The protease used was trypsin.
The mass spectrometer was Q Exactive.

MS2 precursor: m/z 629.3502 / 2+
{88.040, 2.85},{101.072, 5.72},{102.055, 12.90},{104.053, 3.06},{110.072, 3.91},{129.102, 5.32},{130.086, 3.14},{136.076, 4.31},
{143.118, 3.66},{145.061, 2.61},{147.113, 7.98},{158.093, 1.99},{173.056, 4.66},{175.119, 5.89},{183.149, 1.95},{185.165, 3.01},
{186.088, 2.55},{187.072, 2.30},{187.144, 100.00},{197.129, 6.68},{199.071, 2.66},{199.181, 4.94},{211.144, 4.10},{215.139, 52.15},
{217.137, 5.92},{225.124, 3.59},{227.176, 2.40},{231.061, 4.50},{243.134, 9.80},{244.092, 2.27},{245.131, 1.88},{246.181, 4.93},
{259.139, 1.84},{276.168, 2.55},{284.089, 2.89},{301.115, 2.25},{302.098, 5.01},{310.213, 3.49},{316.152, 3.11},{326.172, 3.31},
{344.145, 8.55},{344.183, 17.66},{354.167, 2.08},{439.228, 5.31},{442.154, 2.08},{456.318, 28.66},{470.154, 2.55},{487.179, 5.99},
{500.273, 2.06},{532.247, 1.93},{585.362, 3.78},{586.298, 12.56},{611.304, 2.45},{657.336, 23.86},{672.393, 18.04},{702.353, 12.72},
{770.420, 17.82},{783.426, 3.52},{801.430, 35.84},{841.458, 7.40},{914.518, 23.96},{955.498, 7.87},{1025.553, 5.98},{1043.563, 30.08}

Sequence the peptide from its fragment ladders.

The precursor appears at m/z 629.3502 with charge 2+; its neutral mass is 1256.686 Da.

With water plus a proton (19.018) as the starting point, the y ladder from the C-terminus reads:
y1 147.113: +128.095 = K
y2 246.181: +99.068 = V
y4 456.318: +210.137 = possibly L/I + P
y5 585.362: +129.044 = E
y6 672.393: +87.031 = S
y7 801.430: +129.037 = E
y8 914.518: +113.088 = L/I
y9 1043.563: +129.045 = E
Gap from the last y ion to MH+: 214.13 = possibly L/I + T

b ladder, starting at 1.007 for a proton, read from the N-terminus:
b2 215.139: +214.132 = possibly L/I + T
b3 344.183: +129.044 = E

That gives [gap 214.132]ELESE[gap 210.137]VK; these steps do not settle the rest. Any L could be I.

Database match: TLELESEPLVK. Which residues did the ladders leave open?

TL weighs 214.132, for the gap of 214.132.
PL weighs 210.137, for the gap of 210.137.
Total: 1256.686 Da calculated, 1256.686 Da from the precursor.

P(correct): 85%
Next best: TLELESEPIVK - 15%
Identified fragments for the leading candidate: [(102.055, "Imm-E"), (129.102, "y1-18"), (130.086, "y1-17"), (147.113, "y1"), (183.149, "internal PL-28"), (187.144, "a2"), (197.129, "b2-18"), (211.144, "internal PL"), (215.139, "b2"), (225.124, "internal LE-18"), (243.134, "internal LE"), (246.181, "y2"), (310.213, "internal PLV"), (326.172, "b3-18"), (344.183, "b3"), (456.318, "y4"), (585.362, "y5"), (672.393, "y6"), (783.426, "y7-18"), (801.430, "y7"), (914.518, "y8"), (1025.553, "y9-18"), (1043.563, "y9")]